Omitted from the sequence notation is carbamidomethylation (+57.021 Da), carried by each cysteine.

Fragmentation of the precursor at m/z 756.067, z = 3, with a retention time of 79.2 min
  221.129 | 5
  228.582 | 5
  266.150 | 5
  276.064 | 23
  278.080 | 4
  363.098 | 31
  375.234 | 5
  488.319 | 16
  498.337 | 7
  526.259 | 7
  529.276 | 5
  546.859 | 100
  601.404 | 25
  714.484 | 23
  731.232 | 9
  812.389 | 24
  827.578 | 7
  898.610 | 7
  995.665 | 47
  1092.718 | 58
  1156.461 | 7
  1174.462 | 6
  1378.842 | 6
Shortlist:
- CDSPGEK(gg)GGATPPALLLLLSR: near certain, 99%
Calculated monoisotopic mass: 2265.1787 Da
Intensity explained: 88%
Backbone bonds with an ion: 11 of 20
From protein: Vacuolar protein sorting-associated protein 51 homolog (Vps51, Q3UVL4)
Peptide ends: one end was not made by the enzyme
Explained peaks:
* 266.15 = int PPA
* 276.06 = b2
* 363.10 = b3
* 375.23 = y3
* 488.32 = y4
* 498.34 = y9^2
* 526.26 = int PGEK(gg)
* 546.86 = y10^2
* 601.40 = y5
* 714.48 = y6
* 827.58 = y7
* 898.61 = y8
* 995.67 = y9
* 1092.72 = y10
* 1156.46 = b11-18
* 1174.46 = b11
* 1378.84 = y14

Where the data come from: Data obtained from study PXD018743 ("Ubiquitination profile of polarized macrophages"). Taxonomy: Mus musculus. The sample: material: macrophages; treatment: lipopolysaccharide; extract: K-ε-GG ubiquitin remnant peptide enrichment. The proteins had been digested by trypsin. Tandem mass spectra were obtained on Q Exactive by means of HCD fragmentation.